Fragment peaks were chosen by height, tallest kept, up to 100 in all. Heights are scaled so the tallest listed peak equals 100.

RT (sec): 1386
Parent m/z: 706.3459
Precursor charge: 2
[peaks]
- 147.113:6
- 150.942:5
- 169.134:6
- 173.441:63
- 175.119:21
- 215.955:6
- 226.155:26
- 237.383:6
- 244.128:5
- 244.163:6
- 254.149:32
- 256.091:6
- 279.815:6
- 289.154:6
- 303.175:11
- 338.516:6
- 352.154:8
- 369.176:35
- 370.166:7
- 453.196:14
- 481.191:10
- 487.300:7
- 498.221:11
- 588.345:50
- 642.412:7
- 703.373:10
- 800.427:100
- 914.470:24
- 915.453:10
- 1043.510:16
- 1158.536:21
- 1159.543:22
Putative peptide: [Delta:H(2)C(2)]-INDENPDTAIQR
Reliability: strong, 90%
Monoisotopic mass: 1410.6739 Da; Intensity explained: 71%; Backbone bonds with an ion: 9 of 11; Protein: Transcription termination factor Rho (rho, Q180Y6); Observed mass: 1410.677 Da; Order not shown by the fragments: I1-N2, A9-I10
Annotation: 175.119 is y1; 226.155 is a2; 254.149 is b2; 303.175 is y2; 352.154 is b3-NH3; 369.176 is b3; 481.191 is b4-NH3; 487.300 is y4; 498.221 is b4; 588.345 is y5; 703.373 is y6; 800.427 is y7; 914.470 is y8; 1043.510 is y9; 1158.536 is y10; 1159.543 is y10 isotope

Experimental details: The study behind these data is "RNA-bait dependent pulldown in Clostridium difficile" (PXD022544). The sample was sourced from Clostridioides difficile 630. Conditions of this sample: strain: 630; material: cell lysate; extract: RNA-bait pull-down eluate (streptavidin beads). Digest: trypsin. The mass spectrometer used was Orbitrap Fusion, with HCD as the fragmentation method.